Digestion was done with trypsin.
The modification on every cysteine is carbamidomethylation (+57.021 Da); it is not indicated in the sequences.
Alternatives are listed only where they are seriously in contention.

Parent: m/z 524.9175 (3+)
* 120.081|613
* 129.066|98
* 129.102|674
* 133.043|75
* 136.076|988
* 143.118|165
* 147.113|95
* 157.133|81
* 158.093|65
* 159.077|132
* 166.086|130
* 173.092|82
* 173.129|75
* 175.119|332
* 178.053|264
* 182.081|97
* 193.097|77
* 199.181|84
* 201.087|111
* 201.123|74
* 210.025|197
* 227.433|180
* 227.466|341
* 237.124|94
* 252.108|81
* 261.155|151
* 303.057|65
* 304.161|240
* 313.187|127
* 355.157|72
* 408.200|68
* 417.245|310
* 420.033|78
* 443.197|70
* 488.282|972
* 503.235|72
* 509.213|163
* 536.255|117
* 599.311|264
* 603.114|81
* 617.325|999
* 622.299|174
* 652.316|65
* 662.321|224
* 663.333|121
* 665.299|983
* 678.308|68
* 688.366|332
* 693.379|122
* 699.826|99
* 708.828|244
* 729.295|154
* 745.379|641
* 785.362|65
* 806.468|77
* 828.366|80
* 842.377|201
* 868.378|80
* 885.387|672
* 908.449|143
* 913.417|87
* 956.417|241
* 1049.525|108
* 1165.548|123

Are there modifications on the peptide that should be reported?
Yes, the peptide is modified: carbamylation on the N-terminus.

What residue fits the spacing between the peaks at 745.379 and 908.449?
The peaks are 163.070 apart, matching tyrosine (Y) with residue mass 163.063.

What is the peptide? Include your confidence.
(carb)-IGGHGAEYGAEALER, good

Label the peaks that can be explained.
internal GA = 129.066 | a1 = 129.102 | Imm-Y = 136.076 | y1-17 = 158.093 | internal AE-28 = 173.092 | y1 = 175.119 | internal AE = 201.087 | internal GGH = 252.108 | y2 = 304.161 | b4 = 408.200 | y3 = 417.245 | b9(2+) = 443.197 | y4 = 488.282 | b6 = 536.255 | y5-18 = 599.311 | y5 = 617.325 | b7 = 665.299 | y6 = 688.366 | b14(2+) = 699.826 | y14(2+) = 708.828 | y7 = 745.379 | b8 = 828.366 | b9 = 885.387 | y8 = 908.449 | b10 = 956.417 | y11 = 1165.548